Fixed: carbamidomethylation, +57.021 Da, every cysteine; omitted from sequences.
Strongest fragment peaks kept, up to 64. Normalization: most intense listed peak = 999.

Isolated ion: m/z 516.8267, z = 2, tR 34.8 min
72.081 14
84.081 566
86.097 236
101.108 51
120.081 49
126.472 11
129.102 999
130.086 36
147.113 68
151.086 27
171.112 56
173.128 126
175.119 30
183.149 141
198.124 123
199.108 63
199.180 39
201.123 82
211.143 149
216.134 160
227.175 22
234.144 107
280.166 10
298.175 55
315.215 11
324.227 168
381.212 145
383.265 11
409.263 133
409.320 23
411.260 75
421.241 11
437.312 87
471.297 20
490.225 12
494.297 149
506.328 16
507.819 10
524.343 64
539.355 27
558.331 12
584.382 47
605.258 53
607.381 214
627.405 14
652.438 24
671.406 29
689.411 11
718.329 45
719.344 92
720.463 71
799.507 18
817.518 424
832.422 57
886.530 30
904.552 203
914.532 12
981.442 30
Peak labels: 84.081 (imm(K-NH3)), 86.097 (imm(L/I)), 101.108 (a1), 120.081 (imm(F)), 129.102 (y1-H2O), 130.086 (y1-NH3), 147.113 (y1), 183.149 (int. PI-CO), 198.124 (b2-H2O), 199.108 (b2-NH3), 199.180 (int. II-CO), 211.143 (int. PI), 216.134 (b2), 227.175 (int. II), 234.144 (y2), 280.166 (int. SPI-H2O), 298.175 (int. SPI), 324.227 (int. PII), 381.212 (y3), 409.263 (y7²⁺), 411.260 (int. SPII), 437.312 (int. PIII), 494.297 (y4), 507.819 (precursor-H2O²⁺), 539.355 (b5), 584.382 (int. PIIIF), 607.381 (y5), 652.438 (b6), 720.463 (y6), 799.507 (b7), 817.518 (y7), 904.552 (y8)
Proposed sequence: KSPIIIFSK
How sure: very high
Modified residues: none | Formula: C50H85N11O12 | Precursor error: +0.9 ppm | Source protein: Glutaredoxin domain-containing protein (SMACR_00251, A0A8S9A1E9) | Location: 151-159 | Order not shown by the fragments: none

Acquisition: The sample was obtained from Sordaria macrospora. Sample conditions: strain: R19027 (wild type); genotype: wild type; genome: PRJNA391581; material: mycelium; time: 7 days; medium: BMM liquid medium; method: trypsin digestion, pH 8. Protein digestion was performed with trypsin.